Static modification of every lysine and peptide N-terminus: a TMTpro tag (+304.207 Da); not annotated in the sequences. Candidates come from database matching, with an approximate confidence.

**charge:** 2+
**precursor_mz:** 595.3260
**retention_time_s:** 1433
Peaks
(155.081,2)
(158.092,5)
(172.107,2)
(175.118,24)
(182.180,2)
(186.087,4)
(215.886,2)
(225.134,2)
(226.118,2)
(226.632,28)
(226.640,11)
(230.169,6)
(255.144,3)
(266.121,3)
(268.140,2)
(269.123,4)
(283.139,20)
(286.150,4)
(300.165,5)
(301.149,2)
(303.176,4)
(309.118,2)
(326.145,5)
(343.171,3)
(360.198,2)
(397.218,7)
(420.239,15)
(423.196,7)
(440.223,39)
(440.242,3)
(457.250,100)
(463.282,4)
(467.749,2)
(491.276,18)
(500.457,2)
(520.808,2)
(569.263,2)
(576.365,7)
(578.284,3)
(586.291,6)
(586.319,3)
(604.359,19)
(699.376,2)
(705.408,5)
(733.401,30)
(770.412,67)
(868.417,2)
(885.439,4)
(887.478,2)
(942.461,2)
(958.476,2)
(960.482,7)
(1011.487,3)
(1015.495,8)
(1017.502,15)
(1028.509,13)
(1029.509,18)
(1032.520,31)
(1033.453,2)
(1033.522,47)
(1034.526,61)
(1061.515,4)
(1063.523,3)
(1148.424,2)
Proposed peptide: DALEPGQR (99%)
Mods: only the fixed ones; Molecular formula: C44[13C]7H85N13[15N]2O17; Calculated monoisotopic mass: 1188.6423 Da; Bond coverage: 7 of 7; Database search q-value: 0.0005; Protein: Adenine phosphoribosyltransferase (Aprt, P08030); Neutral mass: 1188.637 Da; Stretches of unproven order: none
Fragment annotation: {"155.081": "int. PG", "158.092": "y1-NH3", "175.118": "y1", "186.087": "int. GQ", "283.139": "int. PGQ", "286.150": "y2-NH3", "303.176": "y2", "343.171": "y3-NH3", "360.198": "y3", "420.239": "b1", "440.223": "y4-NH3", "457.250": "y4", "463.282": "a2", "491.276": "b2", "569.263": "y5-NH3", "576.365": "a3", "586.291": "y5", "586.319": "precursor-H2O++", "604.359": "b3", "699.376": "y6", "705.408": "a4", "733.401": "b4", "770.412": "y7", "887.478": "b6"}

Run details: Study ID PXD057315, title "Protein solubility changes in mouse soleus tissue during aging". The biological material was derived from Mus musculus. The study examines how protein solubility changes in mouse soleus muscle during aging, profiling soluble and insoluble (insolubilome) protein fractions. Samples were multiplexed with 18-plex TMT, so each run holds a mix of conditions; the runs are basic pH reverse phase fractions of one TMT mix. Tissue fractions run on short gels, in-gel trypsin digestion, 18-plex TMT labelling, basic pH reverse phase fractionation, nano C18 LC-MS/MS (90 min gradient) on Orbitrap Exploris 480, data-dependent HCD. Sample details: run type: fraction series; material: soleus muscle; fraction: 30. The protein sample was treated with trypsin for digestion. Tandem mass spectra were obtained on Orbitrap Exploris 480 by means of HCD fragmentation.